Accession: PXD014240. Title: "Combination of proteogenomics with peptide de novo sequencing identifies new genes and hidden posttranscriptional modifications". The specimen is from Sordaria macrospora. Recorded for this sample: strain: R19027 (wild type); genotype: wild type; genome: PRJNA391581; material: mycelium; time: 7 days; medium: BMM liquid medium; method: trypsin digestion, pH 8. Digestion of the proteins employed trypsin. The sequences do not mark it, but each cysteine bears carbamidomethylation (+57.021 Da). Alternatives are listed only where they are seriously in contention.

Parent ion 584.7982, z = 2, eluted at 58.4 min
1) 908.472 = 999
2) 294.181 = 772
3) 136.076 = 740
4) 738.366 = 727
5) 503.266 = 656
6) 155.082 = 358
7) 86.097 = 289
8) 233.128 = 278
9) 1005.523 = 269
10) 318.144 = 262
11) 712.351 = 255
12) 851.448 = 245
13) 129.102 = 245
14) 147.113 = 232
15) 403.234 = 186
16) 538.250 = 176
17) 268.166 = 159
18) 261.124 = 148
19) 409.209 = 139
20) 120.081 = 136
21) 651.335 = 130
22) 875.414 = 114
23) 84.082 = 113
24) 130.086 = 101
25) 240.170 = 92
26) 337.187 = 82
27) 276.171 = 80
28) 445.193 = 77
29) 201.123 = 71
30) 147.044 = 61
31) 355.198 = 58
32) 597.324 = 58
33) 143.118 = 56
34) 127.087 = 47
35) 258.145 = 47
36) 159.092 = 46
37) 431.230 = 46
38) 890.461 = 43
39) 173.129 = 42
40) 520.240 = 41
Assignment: YPGISIEDFK
Confidence in the match: very strong
Competing matches: nothing close
Modifications: none; Molecular formula: C55H81N11O17; Intensity explained: 93%; Cleavages seen: 9 of 9; Protein's organism: Sordaria macrospora; Residues whose order the peaks leave open: none
Explained peaks:
147.113,y1+
294.181,y2+
409.209,y3+
538.250,y4+
651.335,y5+
738.366,y6+
851.448,y7+
908.472,y8+
1005.523,y9+
503.266,y9++
261.124,b2+
318.144,b3+
431.230,b4+
875.414,b8+
129.102,y1-H2O+
130.086,y1-NH3+
276.171,y2-H2O+
520.240,y4-H2O+
890.461,y8-H2O+
233.128,a2+
403.234,a4+
127.087,PG-CO internal
155.082,PG internal
173.129,IS-CO internal
201.123,IS internal
258.145,GIS internal
268.166,PGI internal
355.198,PGIS internal
445.193,SIED internal
597.324,PGISIE internal
84.082,imm K-NH3
86.097,imm L/I
120.081,imm F
136.076,imm Y